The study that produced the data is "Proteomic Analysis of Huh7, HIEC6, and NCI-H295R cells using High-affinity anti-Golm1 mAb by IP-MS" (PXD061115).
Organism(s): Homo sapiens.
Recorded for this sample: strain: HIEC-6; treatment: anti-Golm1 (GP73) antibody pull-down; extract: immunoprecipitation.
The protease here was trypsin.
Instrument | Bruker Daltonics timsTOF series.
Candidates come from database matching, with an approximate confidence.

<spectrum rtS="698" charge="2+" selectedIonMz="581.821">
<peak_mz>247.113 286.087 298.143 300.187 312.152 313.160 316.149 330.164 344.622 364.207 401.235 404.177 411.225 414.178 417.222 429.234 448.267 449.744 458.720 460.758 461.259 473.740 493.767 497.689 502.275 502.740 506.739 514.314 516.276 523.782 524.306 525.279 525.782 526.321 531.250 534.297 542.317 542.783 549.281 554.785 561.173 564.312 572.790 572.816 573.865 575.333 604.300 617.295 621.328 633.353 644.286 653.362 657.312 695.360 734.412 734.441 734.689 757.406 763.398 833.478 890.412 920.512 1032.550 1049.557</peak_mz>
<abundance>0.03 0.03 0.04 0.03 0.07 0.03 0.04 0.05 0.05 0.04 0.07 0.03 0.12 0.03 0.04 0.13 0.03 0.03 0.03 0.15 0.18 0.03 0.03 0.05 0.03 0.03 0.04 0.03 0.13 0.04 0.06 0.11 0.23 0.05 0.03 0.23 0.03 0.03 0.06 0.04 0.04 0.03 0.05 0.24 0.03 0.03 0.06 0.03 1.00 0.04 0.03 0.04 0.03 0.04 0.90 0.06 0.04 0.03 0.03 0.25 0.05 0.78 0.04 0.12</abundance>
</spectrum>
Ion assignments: 534.297 [y5], 621.328 [y6 +S], 734.412 [y7 +L], 833.478 [y8 +V], 920.512 [y9 +S], 460.758 [y9 2+], 1049.557 [y10 +E], 525.279 [y10 2+], 330.164 [b3 +IES], 429.234 [b4 +V], 542.317 [b5 +L], 604.300 [y6-NH3], 516.276 [y10-H2O 2+], 312.152 [b3-H2O], 411.225 [b4-H2O], 524.306 [b5-H2O], 401.235 [a4], 572.816 [prec-H2O 2+], 316.149 [internal ESV], 461.259 [y9 2+ isotope]
Ranking:
#1 IESVLSSSGKR | 99%
Chemical formula: C48H87N15O18
Calculated mass: 1161.6354 Da
Bonds covered: 6 of 10
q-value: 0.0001
Protein match: Ganglioside GM2 activator (GM2A, P17900)
Precursor neutral mass: 1161.627 Da